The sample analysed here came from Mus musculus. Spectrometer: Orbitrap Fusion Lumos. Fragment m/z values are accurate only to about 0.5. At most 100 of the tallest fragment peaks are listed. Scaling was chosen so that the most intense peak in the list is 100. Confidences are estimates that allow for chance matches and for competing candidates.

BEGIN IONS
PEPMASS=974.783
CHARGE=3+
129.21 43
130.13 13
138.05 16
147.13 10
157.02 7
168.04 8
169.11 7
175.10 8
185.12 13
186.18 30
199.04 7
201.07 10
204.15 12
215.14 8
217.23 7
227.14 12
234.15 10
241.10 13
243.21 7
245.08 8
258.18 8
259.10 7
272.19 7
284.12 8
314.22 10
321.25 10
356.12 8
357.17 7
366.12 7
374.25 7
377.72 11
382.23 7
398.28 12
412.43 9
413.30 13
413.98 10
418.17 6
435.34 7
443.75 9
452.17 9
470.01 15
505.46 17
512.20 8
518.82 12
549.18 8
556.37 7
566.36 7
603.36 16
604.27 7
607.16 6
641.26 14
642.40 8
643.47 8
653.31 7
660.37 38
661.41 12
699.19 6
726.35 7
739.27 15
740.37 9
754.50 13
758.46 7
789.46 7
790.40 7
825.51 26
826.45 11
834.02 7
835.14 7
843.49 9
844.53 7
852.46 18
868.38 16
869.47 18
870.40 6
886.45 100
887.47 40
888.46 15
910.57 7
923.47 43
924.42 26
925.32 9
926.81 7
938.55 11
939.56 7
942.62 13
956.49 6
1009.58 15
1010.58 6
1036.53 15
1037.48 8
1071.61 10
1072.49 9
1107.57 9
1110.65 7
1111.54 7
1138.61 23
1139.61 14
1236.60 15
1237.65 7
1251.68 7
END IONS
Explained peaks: y1-18 129.21, y1 147.13, y2-17 217.23, y2 234.15, b2 258.18, y3 321.25, b7-98^2 377.72, b4-98 398.28, b8-98^2 413.30, y4 435.34, y9^2 443.75, b9-98^2 470.01, b10-98^2 505.46, b5-98 512.20, b9^2 518.82, y6 603.36, y6+i 604.27, b6-98 641.26, y7 660.37, y7+i 661.41, b6 739.27, b6+i 740.37, b7-98 754.50, y8 789.46, b8-98 825.51, b8-98+i 826.45, b7 852.46, b24^3 or y9-18 868.38, y9-17 869.47, y9-17+i 870.40, y9 886.45, y9+i 887.47, b8 923.47, b8+i 924.42, b9-98 938.55, b9-98+i 939.56, b10-98 1009.58, b10-98+i 1010.58, b9 1036.53, b9+i 1037.48, y11 1071.61, b10 1107.57, b21-98^2 1111.54, b11-98 1138.61, b11-98+i 1139.61, b11 1236.60, b11+i 1237.65, b12-98 1251.68
Hits:
- TRAS[+79.9663]NELALAELEEDEGKPEGPANSSK (fairly confident)
- T[+79.9663]RASNELALAELEEDEGKPEGPANSSK (doubtful)
The doubt is over which residue is modified.
PTMs: phosphorylation on S4
Elemental formula: C117H193N34O51P
Calculated monoisotopic mass: 2921.3292 Da
Source protein: Ras-related protein Rab-15 (Rab15, Q8K386)
Residues the ladder does not order: T1-R2, A3-E6, L12-E16, G17-K18, P22-A23